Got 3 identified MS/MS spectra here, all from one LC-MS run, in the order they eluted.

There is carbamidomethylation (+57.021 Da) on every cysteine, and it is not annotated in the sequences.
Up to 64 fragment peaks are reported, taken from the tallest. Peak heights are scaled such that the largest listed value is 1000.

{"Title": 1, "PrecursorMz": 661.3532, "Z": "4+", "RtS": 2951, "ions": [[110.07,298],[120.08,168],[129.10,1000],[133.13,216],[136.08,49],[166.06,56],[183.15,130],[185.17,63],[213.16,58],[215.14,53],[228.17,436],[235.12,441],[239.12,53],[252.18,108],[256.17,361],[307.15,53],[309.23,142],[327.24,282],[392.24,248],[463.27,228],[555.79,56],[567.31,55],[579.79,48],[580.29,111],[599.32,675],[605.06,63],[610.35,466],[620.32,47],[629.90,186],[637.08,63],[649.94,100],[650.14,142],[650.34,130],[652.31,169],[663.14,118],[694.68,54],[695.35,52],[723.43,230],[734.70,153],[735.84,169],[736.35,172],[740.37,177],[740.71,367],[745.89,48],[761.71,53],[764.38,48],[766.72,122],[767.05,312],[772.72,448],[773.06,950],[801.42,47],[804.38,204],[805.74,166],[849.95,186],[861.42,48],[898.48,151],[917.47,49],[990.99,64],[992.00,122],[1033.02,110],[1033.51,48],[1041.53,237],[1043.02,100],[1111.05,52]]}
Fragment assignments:
ion	m/z
imm. H	110.07
imm. F	120.08
y1-H2O	129.10
imm. Y	136.08
b2	228.17
y2	307.15
b3-H2O	309.23
b3	327.24
y19 4+	579.79
y17 3+	694.68
y12 2+	735.84
y12 2+ iso1	736.35
y18 3+	740.37
y18 3+ iso1	740.71
y19 3+	772.72
y19 3+ iso1	773.06
y13 2+	804.38
y20 3+	805.74
y15 2+	917.47
y16 2+	990.99
y17-NH3 2+	1033.02
y17 2+	1041.53
Interpretation: VKVPHTFLIHSYTRPTVCQACK
Confidence in the match: high, 90%
Lower-ranked matches: none close
PTMs: only the fixed ones | Monoisotopic mass: 2641.3621 Da | Protein: Serine/threonine-protein kinase D2 (PRKD2, Q9BZL6) | Organism: Homo sapiens

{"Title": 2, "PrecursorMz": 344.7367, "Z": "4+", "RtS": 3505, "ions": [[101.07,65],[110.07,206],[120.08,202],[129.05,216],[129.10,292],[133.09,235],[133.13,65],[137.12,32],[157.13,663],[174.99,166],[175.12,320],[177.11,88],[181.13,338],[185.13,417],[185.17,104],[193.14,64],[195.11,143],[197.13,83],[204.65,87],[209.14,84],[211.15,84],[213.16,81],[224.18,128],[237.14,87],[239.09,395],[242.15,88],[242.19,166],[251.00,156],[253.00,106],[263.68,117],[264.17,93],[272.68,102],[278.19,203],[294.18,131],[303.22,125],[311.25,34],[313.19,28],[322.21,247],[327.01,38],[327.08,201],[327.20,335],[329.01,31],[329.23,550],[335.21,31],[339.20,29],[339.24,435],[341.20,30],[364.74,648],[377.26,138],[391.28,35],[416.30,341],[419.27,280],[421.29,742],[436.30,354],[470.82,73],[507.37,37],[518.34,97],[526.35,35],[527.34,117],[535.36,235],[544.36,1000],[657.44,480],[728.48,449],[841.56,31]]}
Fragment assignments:
ion	m/z
imm. Q	101.07
LA-CO internal	157.13
y1	175.12
LA internal	185.13
VL-CO internal	185.17
PP internal	195.11
PV internal	197.13
LP internal	211.15
VL internal	213.16
b2-H2O	224.18
IQ internal	242.15
b2	242.19
y4-NH3 2+	264.17
y4 2+	272.68
PPV internal	294.18
y2	303.22
a3	311.25
AIQ internal	313.19
b3-NH3	322.21
y5 2+	329.23
b3	339.24
y6 2+	364.74
y3	416.30
b4-NH3	419.27
y7 2+	421.29
b4	436.30
y8 2+	470.82
a5	507.37
b5-NH3	518.34
y4-H2O	526.35
y4-NH3	527.34
b5	535.36
y4	544.36
y5	657.44
y6	728.48
y7	841.56
Interpretation: KLPPVLAIQLKR
Confidence in the match: very high, 99%
Lower-ranked matches: none close
PTMs: none | Monoisotopic mass: 1374.9075 Da | Protein: Ubiquitin carboxyl-terminal hydrolase 9X (USP9X, Q93008) | Organism: Homo sapiens

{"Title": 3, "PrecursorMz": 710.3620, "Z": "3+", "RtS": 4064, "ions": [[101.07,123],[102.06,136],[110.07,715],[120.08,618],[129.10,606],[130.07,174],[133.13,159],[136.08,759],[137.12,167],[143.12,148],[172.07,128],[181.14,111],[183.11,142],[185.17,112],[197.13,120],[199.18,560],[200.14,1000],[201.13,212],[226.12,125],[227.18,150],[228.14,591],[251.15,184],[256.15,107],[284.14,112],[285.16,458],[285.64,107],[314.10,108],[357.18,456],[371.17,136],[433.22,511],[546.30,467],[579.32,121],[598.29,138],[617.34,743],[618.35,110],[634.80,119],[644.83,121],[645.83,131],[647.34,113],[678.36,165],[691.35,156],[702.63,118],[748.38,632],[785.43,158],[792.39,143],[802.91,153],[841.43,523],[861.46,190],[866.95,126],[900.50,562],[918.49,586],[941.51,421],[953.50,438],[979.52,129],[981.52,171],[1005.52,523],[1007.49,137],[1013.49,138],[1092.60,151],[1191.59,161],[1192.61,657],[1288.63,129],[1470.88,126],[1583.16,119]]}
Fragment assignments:
ion	m/z
imm. H	110.07
LGN internal	285.16
SPW internal	371.17
y4	433.22
y5	546.30
y6	617.34
b12 2+	634.80
y12 2+	644.83
b13 2+	691.35
y7	748.38
b15 2+	792.39
b8	841.43
y8	861.46
y9	918.49
y10	1005.52
y11	1191.59
y12	1288.63
Interpretation: HKSSLNSSPWSGLMALGNSR
Confidence in the match: high, 90%
Lower-ranked matches: none close
PTMs: none | Monoisotopic mass: 2128.0484 Da | Protein: Dolichyl-diphosphooligosaccharide--protein glycosyltransferase subunit STT3B (STT3B, Q8TCJ2) | Organism: Homo sapiens

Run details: Sampled organism(s): Homo sapiens. The sample: extract: whole proteome; method: triplex SILAC (light/medium/heavy), basic reversed-phase fractionation, Q Exactive; silac mix: light DMSO, medium lenalidomide 1 uM, heavy lenalidomide 10 uM; fraction: 24. Proteins were cut into peptides with trypsin. The data were collected using HCD fragmentation.